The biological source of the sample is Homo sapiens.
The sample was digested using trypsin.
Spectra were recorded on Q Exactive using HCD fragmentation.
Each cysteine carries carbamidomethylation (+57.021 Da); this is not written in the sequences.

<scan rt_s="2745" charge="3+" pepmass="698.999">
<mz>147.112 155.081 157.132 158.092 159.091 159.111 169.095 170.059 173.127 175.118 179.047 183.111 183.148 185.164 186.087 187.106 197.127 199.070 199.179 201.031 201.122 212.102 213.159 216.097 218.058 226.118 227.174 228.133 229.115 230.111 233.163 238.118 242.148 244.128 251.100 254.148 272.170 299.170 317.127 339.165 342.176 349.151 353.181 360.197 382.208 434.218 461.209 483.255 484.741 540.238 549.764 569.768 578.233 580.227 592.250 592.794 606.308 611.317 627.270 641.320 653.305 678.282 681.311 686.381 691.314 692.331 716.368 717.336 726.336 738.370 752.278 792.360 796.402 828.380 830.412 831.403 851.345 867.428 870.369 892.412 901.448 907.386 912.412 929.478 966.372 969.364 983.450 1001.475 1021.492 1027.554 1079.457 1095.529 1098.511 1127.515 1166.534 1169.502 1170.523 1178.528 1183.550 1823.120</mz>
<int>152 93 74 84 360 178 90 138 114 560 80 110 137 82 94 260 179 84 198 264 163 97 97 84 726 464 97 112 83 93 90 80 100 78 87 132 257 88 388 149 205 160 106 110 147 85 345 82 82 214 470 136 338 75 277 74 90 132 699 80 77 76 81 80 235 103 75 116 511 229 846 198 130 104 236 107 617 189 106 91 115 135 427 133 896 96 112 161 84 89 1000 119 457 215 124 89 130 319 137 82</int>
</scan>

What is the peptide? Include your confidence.
PGVQTQGQATGSAWVSSYDR
P(correct): 99%

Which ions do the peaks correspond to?
175.118 y1 | 540.238 y4 | 627.270 y5 | 726.336 y6 | 912.412 y7 | 983.450 y8 | 1127.515 y10 | 155.081 b2 | 254.148 b3 | 382.208 b4 | 483.255 b5 | 611.317 b6 | 796.402 b8 | 867.428 b9 | 1183.550 b13 | 158.092 y1-NH3 | 1166.534 b13-NH3 | 212.102 internal-ATG-H2O | 216.097 internal-GSA | 230.111 internal-ATG | 159.091 W immonium

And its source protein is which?
Cornulin (CRNN, Q9UBG3), residues 150 to 169.

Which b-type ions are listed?
b2, b3, b4, b5, b6, b8, b9 and b13.